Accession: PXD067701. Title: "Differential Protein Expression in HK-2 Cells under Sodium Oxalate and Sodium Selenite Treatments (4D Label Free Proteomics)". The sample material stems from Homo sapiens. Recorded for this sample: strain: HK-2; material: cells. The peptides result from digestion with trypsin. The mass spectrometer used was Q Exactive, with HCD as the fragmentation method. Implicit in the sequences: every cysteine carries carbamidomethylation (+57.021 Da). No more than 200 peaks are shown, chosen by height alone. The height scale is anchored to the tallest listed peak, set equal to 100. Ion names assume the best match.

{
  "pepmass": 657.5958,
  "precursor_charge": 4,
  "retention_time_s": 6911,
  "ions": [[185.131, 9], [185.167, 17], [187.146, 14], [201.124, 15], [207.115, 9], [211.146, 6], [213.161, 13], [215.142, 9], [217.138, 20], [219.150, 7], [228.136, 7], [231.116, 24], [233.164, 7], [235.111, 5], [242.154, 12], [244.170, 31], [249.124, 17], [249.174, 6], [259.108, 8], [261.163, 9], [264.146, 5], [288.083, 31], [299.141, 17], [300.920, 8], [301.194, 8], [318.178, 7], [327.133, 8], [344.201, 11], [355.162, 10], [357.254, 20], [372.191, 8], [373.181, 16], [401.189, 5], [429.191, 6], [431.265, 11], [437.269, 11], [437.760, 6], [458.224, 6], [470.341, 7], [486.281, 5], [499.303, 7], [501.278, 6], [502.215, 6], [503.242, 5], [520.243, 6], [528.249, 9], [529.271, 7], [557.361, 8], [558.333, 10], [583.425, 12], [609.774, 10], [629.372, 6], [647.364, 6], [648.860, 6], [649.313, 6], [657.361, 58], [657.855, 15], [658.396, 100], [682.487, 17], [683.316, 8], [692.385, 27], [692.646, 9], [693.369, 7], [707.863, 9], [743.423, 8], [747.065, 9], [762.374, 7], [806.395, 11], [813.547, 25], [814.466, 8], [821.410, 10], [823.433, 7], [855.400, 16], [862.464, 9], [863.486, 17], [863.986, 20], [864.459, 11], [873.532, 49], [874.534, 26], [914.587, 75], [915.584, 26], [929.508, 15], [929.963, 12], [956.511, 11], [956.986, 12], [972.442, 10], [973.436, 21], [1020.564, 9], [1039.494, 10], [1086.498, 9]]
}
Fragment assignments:
y2: 261.163
y3: 318.178
y4: 431.265
y8: 873.532
y8 2+: 437.269
y12 2+: 692.385
y15 2+: 863.486
y17 2+: 956.511
b2-H2O: 259.108
b3-H2O: 372.191
a2: 249.124
y15 2+ iso1: 863.986
y8 iso1: 874.534
Best candidate: EFIYYADVKDPEHFPFVVLGNK (probable)
Mods: none | Molecular formula: C127H179N27O34 | Theoretical neutral mass: 2626.3108 Da | Mass error: +16.5 ppm | Intensity explained: 18% | Backbone bonds with an ion: 7 of 21 | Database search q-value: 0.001 | From protein: Ras-related protein Rab-9B (RAB9B, Q9NP90) | Position in protein: 104-125 | Order not shown by the fragments: E1-Y5, A6-D7, V8-D10, P11-F14, P15-V18, N21-K22
Probable co-eluting peptide: GDDITMVLILPK/2 at m/z 657.88, with y2 244.170, y3 357.254, y4 470.341, y5 583.425, y8 914.587